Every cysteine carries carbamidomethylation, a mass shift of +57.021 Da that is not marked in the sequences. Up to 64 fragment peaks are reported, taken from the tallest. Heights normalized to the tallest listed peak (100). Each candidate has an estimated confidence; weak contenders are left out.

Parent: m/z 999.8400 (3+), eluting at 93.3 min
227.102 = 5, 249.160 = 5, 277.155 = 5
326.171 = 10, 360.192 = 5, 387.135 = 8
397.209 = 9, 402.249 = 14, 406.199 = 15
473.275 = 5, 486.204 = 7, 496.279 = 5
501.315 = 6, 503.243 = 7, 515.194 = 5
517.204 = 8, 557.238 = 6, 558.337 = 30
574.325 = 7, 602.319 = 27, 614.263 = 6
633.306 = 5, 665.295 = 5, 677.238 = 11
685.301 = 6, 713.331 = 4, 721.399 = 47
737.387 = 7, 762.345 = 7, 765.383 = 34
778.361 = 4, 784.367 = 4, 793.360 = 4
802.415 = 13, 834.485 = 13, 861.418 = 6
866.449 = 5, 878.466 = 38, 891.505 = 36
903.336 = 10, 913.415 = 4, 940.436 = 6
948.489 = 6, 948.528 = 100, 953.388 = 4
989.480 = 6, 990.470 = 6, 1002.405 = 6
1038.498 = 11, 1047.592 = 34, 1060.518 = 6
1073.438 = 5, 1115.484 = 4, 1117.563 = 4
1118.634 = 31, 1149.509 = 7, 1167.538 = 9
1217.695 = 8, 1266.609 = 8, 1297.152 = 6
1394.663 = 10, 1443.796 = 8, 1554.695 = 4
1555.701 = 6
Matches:
  LYEPVYLCEVQCPEVAVGGIYGVLNR [almost certain]
Theoretical neutral mass: 2996.4776 Da; Mass error: +6.9 ppm; Intensity explained: 82%; Bonds covered: 20 of 25; Measured neutral mass: 2996.498 Da
Explained peaks: internal-EP 227.102, a(2)+ 249.160, b(2)+ 277.155, internal-EPV 326.171, internal-PVY 360.192, internal-CPE 387.135, internal-PEVA 397.209, y(3)+ 402.249, b(3)+ 406.199, internal-PVYL 473.275, internal-CPEV 486.204, internal-PEVAV 496.279, y(4)+ 501.315, internal-QCPE 515.194, internal-CEVQ 517.204, y(5)+ 558.337, a(5)+ 574.325, b(5)+ 602.319, internal-PVYLC 633.306, y(6)+ 721.399, a(6)+ 737.387, internal-PVYLCE 762.345, b(6)+ 765.383, y(15)++ 802.415, y(7)+ 834.485, y(16)++ 866.449, b(7)+ 878.466, y(8)+ 891.505, y(9)+ 948.528, b(8)+ 1038.498, y(10)+ 1047.592, y(19)++ 1060.518, y(11)+ 1118.634, b(9)+ 1167.538, y(12)+ 1217.695, b(10)+ 1266.609, b(11)+ 1394.663, y(14)+ 1443.796, b(12)+ 1554.695, b(12)+ iso1 1555.701

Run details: Sample species: Adineta vaga. Cleaved with trypsin. Data were collected on timsTOF Pro.